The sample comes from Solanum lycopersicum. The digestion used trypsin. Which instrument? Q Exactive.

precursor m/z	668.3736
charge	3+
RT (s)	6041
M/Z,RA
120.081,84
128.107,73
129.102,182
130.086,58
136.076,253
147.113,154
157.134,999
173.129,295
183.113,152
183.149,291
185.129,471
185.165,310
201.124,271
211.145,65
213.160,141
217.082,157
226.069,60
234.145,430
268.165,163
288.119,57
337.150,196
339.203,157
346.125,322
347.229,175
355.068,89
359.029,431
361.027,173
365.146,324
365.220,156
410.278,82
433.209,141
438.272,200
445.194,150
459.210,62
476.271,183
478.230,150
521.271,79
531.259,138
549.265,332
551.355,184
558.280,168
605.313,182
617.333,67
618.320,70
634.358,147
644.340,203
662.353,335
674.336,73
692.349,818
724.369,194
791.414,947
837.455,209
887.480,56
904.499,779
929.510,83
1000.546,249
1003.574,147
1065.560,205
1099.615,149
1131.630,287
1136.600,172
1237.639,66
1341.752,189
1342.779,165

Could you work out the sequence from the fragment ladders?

Precursor m/z = 668.3736, charge = 3+, neutral mass = 2002.099 Da.

Starting from water plus a proton (19.018), the y series reads from the C-terminus:
y1 147.113: +128.095 = K
y2 234.145: +87.032 = S
y3 347.229: +113.084 = L/I
y4 476.271: +129.042 = E
y5 605.313: +129.042 = E
y6 692.349: +87.036 = S
y7 791.414: +99.065 = V
y8 904.499: +113.085 = L/I
y9 1003.574: +99.075 = V
y? 1131.630: +128.056 = perhaps Q, or A + G (order unknown)
y? 1341.752: +210.122 = perhaps L/I + P (order unknown)
Intact peptide (MH+) less the final y ion: 661.35 = an unread stretch

The b ladder begins at 1.007 (a proton) and is read from the N-terminus:
b2 185.129: +184.122 = perhaps A + L/I (order unknown)
b? 549.265: +364.136 = an unread stretch
b? 662.353: +113.088 = L/I
b? 929.510: +267.157 = an unread stretch
b? 1000.546: +71.036 = A
b? 1099.615: +99.069 = V

From b 929.510, y 1131.630 and the neutral mass: 57.03 = G

Together the steps give [gap 184.122][gap 364.136]L[gap 210.122]GAVLVSEELSK, with each open stretch written as its mass. Each L may be isoleucine.

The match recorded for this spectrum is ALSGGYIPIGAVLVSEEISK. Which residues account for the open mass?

AL accounts for the 184.122 gap (calc. 184.121).
SGGY accounts for the 364.136 gap (calc. 364.138).
PI accounts for the 210.122 gap (calc. 210.137).
The whole peptide comes to 2002.099 Da, against 2002.099 measured.

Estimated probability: 99%
Interpreted peaks: y1-H2O (129.102), y1-NH3 (130.086), imm(Y) (136.076), y1 (147.113), a2 (157.134), int(IP-CO) (183.149), b2 (185.129), int(VL-CO) (185.165), int(IP) (211.145), int(VL) (213.160), int(SE) (217.082), y2 (234.145), int(PIG) (268.165), int(PIGA) (339.203), int(SEE) (346.125), y3 (347.229), int(SGGY) (365.146), int(PIGAV) (438.272), int(VSEE) (445.194), int(SEEI) (459.210), y4 (476.271), a6 (521.271), b6-H2O (531.259), b6 (549.265), int(PIGAVL) (551.355), y5 (605.313), a7 (634.358), b7-H2O (644.340), b7 (662.353), y6-H2O (674.336), y6 (692.349), y7 (791.414), y8-NH3 (887.480), y8 (904.499), b10 (929.510), b11 (1000.546), y9 (1003.574), b12 (1099.615), y11 (1131.630), y13 (1341.752)
Likely co-fragmented peptide: VTADLIEMVFAK [z=2] - b2 (201.124), y3 (365.220), y6 (724.369), y7 (837.455), y9 (1065.560), y10 (1136.600)